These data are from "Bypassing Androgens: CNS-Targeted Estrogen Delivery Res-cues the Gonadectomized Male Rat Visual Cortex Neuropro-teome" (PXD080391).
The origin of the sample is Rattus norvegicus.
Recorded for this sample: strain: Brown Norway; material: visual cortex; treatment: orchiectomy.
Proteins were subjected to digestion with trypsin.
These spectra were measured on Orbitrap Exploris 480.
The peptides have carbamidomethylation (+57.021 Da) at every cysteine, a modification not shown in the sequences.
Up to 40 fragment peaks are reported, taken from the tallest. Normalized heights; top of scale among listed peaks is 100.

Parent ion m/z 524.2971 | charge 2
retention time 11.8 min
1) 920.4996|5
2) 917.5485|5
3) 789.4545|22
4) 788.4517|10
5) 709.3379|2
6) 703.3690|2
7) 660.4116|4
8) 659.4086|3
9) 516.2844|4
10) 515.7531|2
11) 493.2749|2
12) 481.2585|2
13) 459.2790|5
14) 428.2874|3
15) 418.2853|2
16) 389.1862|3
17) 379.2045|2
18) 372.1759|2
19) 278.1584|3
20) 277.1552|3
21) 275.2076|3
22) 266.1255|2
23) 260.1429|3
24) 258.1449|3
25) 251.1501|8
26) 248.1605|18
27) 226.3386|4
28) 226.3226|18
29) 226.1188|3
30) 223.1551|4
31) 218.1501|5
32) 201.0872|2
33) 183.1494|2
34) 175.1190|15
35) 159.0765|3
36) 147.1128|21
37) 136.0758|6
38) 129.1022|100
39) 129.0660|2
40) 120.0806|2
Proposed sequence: MKELEAAKK
Estimated confidence: 90%
Modified residues: none | Elemental formula: C45H82N12O14S | Mass error: +0.2 ppm | Intensity explained: 46% | Protein match: Protein kinase C and casein kinase substrate in neurons protein 1 (Pacsin1, Q9Z0W5) | Observed mass: 1046.580 Da
Assignments:
129.1022 → y1-H2O
147.1128 → y1
260.1429 → b2
275.2076 → y2
389.1862 → b3
659.4086 → y6
788.4517 → y7